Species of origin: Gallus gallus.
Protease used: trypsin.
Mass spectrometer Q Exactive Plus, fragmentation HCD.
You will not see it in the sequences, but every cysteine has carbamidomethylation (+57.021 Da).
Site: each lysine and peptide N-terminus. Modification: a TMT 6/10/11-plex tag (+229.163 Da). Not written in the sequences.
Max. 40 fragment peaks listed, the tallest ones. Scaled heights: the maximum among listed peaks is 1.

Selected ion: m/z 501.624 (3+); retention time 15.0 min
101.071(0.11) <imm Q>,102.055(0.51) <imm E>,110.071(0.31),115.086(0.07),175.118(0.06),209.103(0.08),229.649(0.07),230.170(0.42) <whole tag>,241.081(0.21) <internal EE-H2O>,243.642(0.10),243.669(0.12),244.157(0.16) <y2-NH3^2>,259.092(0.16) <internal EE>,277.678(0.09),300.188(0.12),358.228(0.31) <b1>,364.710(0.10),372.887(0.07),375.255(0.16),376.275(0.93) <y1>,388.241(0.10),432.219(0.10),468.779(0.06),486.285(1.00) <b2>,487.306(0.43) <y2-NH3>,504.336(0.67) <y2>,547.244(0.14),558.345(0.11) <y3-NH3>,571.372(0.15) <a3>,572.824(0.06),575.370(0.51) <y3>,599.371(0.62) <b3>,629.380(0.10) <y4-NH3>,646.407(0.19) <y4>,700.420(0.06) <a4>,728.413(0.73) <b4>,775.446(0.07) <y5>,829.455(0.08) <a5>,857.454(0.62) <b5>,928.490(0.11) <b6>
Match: QQLEEAAQK (prob. 0.99)
Mods: only the fixed ones; Share of listed intensity explained: 82%; Bond coverage: 8 of 8; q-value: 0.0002; Species: Gallus gallus; Precursor neutral mass: 1501.850 Da; Order not fixed by the main ion series: none